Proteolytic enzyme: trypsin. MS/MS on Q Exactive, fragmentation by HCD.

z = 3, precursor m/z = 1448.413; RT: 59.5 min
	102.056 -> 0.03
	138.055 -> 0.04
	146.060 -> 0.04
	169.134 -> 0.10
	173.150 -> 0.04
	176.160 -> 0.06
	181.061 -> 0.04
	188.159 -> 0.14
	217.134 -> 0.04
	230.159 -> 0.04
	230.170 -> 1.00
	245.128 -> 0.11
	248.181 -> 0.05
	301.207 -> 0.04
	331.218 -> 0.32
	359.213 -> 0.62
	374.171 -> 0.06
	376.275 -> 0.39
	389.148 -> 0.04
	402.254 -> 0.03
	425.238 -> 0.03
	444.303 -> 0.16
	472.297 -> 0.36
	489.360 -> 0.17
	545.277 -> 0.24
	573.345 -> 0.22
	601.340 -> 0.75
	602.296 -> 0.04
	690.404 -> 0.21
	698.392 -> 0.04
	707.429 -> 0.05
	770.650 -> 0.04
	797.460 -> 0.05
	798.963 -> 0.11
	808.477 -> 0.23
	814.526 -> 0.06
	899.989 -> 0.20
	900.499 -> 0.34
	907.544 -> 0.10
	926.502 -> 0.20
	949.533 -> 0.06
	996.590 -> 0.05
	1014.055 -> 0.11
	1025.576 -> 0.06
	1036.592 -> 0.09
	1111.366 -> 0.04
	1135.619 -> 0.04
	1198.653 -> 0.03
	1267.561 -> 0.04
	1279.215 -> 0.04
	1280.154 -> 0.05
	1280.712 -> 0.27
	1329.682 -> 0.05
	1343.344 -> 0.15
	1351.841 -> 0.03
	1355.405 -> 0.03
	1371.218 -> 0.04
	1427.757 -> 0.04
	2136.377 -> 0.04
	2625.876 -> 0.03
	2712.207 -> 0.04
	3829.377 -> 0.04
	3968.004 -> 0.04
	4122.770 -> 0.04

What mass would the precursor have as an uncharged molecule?
4342.217 Da, where the mass equals 3 times (m/z − 1.00728).

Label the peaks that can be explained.
- y1, 376.28
- y2, 489.36
- y3, 707.43
- y4, 808.48
- y5, 907.54
- y6, 1036.59
- y8, 1280.71
- b1, 359.21
- b2, 472.30
- b3, 601.34
- b4, 698.39
- b5, 797.46
- b6, 926.50
- b7, 1025.58
- b10 2+, 798.96
- b12 2+, 899.99
- b13 2+, 949.53
- b14 2+, 1014.06
- y3-NH3, 690.40
- a1, 331.22
- a2, 444.30
- a3, 573.35
- int. PF-CO, 217.13
- int. PF, 245.13
- int. PFE, 374.17
- int. C[Carbamidomethyl]EV, 389.15
- int. PVEV, 425.24
- imm. E, 102.06
- tag ion, 230.17

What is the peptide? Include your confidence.
[TMT6plex]-ELEPVEVVK[TMT6plex]DSDVELEC[Carbamidomethyl]EVM[Oxidation]GTTPFEVTW[Dioxidation]LK[TMT6plex] [90%]

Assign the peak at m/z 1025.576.
m/z 1025.576 is due to b7, that is, the first 7 residues (ELEPVEV), charge 1+.

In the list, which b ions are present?
b1, b2, b3, b4, b5, b6, b7, b10, b12, b13 and b14.